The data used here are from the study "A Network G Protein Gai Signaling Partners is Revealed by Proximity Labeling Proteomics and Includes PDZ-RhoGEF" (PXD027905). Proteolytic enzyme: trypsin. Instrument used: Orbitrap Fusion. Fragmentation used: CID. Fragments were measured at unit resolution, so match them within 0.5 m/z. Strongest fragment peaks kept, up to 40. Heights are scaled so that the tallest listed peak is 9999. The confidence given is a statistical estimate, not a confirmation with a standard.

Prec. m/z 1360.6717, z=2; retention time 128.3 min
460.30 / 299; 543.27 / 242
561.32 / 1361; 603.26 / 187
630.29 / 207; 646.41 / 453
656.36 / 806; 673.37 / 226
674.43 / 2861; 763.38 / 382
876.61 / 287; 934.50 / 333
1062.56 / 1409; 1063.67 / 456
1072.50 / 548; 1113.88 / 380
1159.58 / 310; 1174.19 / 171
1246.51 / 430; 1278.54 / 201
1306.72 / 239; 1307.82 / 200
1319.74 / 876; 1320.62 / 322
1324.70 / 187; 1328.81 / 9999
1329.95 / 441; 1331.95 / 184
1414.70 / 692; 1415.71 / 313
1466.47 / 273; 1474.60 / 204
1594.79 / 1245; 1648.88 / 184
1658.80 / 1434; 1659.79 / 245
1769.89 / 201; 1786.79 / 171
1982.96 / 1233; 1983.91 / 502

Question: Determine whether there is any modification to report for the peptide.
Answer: Yes, it has a TMT 6/10/11-plex tag on the N-terminus, oxidation on M9 and carbamidomethylation on C17.

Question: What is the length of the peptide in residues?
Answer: A total of 23 residues.

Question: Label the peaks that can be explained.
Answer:
603.26 y(6)
763.38 y(7)
876.61 y(8)
1072.50 y(10)
1246.51 y(12)
1414.70 y(14)
1658.80 y(16)
1786.79 y(17)
460.30 b(2)
561.32 b(3)
674.43 b(4)
934.50 b(6)
1062.56 b(7)
1306.72 b(9)
1648.88 b(13)
1769.89 y(17)-NH3
543.27 b(3)-H2O
656.36 b(4)-H2O
646.41 a(4)
1063.67 b(7) iso1
1307.82 b(9) iso1
1415.71 y(14) iso1
1659.79 y(16) iso1

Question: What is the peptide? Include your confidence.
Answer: [TMT6plex]-VMTIPYQPM[Oxidation]PASSPVIC[Carbamidomethyl]AGGQDR
Confidence: firm, 99%
Next best: none

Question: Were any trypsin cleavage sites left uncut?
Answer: Zero missed sites.

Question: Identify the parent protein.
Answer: Poly(rC)-binding protein 1 (PCBP1, Q15365), residues 178 to 200.

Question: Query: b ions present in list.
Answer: b2, b3, b4, b6, b7, b9 and b13.